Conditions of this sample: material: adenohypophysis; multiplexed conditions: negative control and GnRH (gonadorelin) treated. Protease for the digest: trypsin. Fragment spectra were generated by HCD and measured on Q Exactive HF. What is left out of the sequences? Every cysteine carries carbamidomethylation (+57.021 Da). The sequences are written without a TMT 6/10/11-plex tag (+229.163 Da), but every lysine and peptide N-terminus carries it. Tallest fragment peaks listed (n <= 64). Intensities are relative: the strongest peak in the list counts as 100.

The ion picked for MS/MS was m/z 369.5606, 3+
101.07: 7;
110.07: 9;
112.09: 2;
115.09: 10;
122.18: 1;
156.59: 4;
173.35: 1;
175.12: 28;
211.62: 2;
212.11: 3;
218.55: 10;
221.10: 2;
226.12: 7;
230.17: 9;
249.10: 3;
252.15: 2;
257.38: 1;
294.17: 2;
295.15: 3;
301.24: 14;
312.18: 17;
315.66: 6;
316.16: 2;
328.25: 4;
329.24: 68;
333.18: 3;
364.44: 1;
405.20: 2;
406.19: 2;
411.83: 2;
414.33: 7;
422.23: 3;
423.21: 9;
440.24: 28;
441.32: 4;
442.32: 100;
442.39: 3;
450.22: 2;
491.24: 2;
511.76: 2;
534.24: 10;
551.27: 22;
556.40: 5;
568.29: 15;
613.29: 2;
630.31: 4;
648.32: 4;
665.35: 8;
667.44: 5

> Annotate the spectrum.
y1+: 175.12
y2+: 312.18
y2++: 156.59
y3+: 440.24
y4+: 568.29
y5+: 665.35
y5++: 333.18
b1+: 329.24
b2+: 442.32
b4+: 667.44
y2-H2O+: 294.17
y2-NH3+: 295.15
y3-H2O+: 422.23
y3-NH3+: 423.21
y3-NH3++: 212.11
y4-NH3+: 551.27
y5-NH3+: 648.32
a1+: 301.24
a2+: 414.33
PQ internal: 226.12
PQQH internal: 491.24
Imm-Q: 101.07
Imm-H: 110.07
Imm-R-NH3: 112.09
intact tag: 230.17

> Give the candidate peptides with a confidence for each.
VLPQQHR (99%)

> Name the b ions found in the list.
b1, b2 and b4.

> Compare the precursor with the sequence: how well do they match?
The calculated m/z is 369.5592, so the error is +3.7 ppm.